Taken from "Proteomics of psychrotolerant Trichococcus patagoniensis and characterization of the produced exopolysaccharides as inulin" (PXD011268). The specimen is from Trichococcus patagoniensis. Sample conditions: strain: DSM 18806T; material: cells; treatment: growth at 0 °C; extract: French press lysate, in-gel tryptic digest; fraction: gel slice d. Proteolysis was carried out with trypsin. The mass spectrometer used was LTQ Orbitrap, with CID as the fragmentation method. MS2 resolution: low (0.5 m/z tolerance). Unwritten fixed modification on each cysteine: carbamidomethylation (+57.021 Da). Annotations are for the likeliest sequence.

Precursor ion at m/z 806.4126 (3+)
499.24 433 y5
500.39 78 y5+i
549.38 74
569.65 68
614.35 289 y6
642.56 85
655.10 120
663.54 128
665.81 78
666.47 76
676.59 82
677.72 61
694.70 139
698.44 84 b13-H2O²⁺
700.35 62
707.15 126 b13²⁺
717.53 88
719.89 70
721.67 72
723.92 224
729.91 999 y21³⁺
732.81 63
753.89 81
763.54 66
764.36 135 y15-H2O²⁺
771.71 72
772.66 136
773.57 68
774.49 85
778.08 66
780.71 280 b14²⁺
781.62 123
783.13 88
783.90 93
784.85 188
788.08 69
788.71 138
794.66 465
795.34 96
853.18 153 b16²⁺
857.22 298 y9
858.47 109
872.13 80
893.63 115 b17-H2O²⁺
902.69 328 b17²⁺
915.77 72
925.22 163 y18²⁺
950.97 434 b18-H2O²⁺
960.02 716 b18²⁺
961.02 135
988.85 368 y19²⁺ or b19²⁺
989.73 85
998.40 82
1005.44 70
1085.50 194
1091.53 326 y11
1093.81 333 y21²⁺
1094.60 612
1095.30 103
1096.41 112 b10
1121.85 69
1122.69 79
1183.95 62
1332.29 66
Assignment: TEPLKGFVHSTESFGSVDGPGIR (99%)
Modifications: none; Calculated mass: 2416.2023 Da; Bond coverage: 9 of 22; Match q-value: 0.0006; Source protein: Pyruvate formate-lyase-activating enzyme (C8U37_10828, A0A2T5IKW2); Position in protein: 2-24; Protein's organism: Trichococcus patagoniensis; Precursor neutral mass: 2416.216 Da